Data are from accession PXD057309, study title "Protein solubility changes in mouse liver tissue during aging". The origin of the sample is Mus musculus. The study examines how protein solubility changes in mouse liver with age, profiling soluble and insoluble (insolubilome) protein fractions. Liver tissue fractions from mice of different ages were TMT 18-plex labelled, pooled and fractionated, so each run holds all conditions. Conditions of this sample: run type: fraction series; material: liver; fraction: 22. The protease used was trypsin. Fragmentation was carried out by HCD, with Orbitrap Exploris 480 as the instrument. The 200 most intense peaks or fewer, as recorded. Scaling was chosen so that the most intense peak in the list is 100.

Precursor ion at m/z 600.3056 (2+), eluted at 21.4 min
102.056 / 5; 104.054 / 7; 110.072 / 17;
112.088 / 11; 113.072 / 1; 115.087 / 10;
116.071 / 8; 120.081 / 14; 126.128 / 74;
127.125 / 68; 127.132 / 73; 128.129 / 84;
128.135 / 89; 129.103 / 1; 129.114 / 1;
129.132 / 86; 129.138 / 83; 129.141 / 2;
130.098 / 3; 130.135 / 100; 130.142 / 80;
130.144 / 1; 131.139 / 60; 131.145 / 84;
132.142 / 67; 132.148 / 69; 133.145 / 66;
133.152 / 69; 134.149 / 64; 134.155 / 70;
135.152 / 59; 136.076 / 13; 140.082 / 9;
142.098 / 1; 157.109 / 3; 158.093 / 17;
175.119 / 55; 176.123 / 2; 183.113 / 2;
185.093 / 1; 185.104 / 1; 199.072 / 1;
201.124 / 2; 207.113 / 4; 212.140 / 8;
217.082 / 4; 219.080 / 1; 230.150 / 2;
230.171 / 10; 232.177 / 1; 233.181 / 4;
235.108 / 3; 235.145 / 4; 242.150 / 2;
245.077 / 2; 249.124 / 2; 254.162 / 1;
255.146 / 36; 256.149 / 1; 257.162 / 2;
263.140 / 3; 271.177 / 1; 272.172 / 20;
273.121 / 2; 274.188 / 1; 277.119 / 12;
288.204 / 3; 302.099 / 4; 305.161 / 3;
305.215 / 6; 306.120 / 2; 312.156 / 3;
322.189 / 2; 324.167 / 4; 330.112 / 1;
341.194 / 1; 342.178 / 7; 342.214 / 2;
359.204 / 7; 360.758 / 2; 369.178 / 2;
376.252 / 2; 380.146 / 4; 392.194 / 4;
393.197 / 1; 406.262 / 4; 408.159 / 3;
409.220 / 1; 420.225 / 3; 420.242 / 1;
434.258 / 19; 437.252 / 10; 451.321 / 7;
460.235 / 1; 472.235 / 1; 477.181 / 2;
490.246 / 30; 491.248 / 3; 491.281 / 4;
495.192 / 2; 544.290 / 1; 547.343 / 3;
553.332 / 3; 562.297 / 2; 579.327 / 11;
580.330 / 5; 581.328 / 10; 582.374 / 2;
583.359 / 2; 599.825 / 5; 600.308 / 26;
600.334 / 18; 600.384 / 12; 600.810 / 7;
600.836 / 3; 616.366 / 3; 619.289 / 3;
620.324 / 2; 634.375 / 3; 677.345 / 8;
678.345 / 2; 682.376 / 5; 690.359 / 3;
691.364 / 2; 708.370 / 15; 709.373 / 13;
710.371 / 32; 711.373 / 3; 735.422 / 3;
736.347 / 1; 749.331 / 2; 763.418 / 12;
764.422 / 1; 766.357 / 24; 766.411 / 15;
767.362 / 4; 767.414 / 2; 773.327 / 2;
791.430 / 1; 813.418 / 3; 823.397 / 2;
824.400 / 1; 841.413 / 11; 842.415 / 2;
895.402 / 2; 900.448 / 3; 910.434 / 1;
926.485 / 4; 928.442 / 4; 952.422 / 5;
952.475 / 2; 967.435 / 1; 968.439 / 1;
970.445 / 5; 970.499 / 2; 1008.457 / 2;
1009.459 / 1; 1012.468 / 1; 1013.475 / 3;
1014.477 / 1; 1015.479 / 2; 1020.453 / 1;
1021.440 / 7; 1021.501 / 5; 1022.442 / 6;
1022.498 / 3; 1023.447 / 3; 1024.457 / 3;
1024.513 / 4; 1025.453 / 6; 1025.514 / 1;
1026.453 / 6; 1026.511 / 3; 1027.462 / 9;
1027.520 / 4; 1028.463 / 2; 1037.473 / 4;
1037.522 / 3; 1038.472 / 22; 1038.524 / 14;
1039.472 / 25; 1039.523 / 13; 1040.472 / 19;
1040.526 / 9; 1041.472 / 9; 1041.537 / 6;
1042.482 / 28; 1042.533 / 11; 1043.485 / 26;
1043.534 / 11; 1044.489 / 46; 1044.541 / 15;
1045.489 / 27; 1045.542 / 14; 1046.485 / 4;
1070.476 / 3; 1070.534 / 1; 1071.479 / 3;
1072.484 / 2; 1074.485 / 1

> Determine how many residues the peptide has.
Residues: 7.

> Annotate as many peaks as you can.
102.06,imm(E)
104.05,imm(M)
112.09,imm(R-NH3)
120.08,imm(F)
126.13,reporter ion
127.13,reporter ion
127.13,reporter ion
128.13,reporter ion
128.14,reporter ion
129.11,imm(R)
129.13,reporter ion
129.14,reporter ion
129.14,reporter ion
130.14,reporter ion
130.14,reporter ion
130.14,reporter ion
131.14,reporter ion
131.15,reporter ion
132.14,reporter ion
132.15,reporter ion
133.15,reporter ion
133.15,reporter ion
134.15,reporter ion
134.16,reporter ion
135.15,reporter ion
157.11,y1-H2O
158.09,y1-NH3
175.12,y1
176.12,y1 13C
254.16,y2-H2O
255.15,y2-NH3
256.15,y2-NH3 13C
272.17,y2
305.22,whole tag
341.19,y3-H2O
342.18,y3-NH3
359.20,y3
406.26,a1
408.16,int. FEM
434.26,b1
472.24,y4-H2O
490.25,y4
491.25,y4 13C
495.19,int. FEMS
553.33,a2
581.33,b2
600.31,p++
600.81,p++ 13C
619.29,y5
682.38,a3
710.37,b3
711.37,b3 13C
749.33,y6-NH3
766.36,y6
767.36,y6 13C
813.42,a4
823.40,b4-H2O
824.40,b4-H2O 13C
841.41,b4
842.42,b4 13C
900.45,a5
910.43,b5-H2O
928.44,b5

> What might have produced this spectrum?
- (+304.21)-EFEMSPR | 90%
Probable co-eluting peptide: (+304.21)-ADEGISFR (2+), giving y2 322.19, y3 409.22, b2 491.28, y5 579.33, b3 620.32, b4 677.35, y6 708.37